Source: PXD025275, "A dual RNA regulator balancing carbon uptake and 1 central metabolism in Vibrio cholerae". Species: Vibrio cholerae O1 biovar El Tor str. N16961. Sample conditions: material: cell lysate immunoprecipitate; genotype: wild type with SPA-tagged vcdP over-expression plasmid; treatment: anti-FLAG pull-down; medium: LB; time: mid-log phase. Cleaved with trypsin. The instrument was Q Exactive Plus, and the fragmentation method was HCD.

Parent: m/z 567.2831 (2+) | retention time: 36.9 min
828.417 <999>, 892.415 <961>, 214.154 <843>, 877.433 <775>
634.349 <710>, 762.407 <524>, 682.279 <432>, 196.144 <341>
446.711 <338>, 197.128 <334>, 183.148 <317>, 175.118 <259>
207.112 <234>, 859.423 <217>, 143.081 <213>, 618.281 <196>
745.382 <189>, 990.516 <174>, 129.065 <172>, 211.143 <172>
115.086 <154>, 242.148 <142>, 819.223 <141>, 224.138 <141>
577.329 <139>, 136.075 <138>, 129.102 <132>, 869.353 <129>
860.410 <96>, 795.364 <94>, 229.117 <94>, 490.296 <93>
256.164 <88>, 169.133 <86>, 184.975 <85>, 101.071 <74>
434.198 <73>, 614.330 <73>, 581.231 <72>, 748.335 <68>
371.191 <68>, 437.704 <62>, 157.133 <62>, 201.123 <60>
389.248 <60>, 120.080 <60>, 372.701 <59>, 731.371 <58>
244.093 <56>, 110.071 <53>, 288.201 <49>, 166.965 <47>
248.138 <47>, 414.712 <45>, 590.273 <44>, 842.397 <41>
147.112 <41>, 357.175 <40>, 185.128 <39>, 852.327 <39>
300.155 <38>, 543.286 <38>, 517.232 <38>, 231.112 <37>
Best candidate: QIPITM[Oxidation]GSDR, probability 0.99
Formula: C46H80N14O17S
Calculated monoisotopic mass: 1132.5547 Da
Precursor mass error: -2.7 ppm
Share of listed intensity explained: 41%
Bond coverage: 6 of 9
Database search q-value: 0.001
Protein: Outer membrane protein assembly factor BamC (bamC, Q9KQ48)
Species: Vibrio cholerae
Precursor neutral mass: 1132.552 Da
Residues whose order the peaks leave open: Q1-I2, G7-D9
Ions assigned: 101.071 [a1] | 175.118 [y1] | 214.154 [a2] | 224.138 [b2-18] | 242.148 [b2] | 414.712 [y8-64^2] | 434.198 [y4] | 437.704 [y8-18^2] | 446.711 [y8^2] | 517.232 [y5-64] | 581.231 [y5] | 618.281 [y6-64] | 682.279 [y6] | 795.364 [y7] | 828.417 [y8-64] | 892.415 [y8]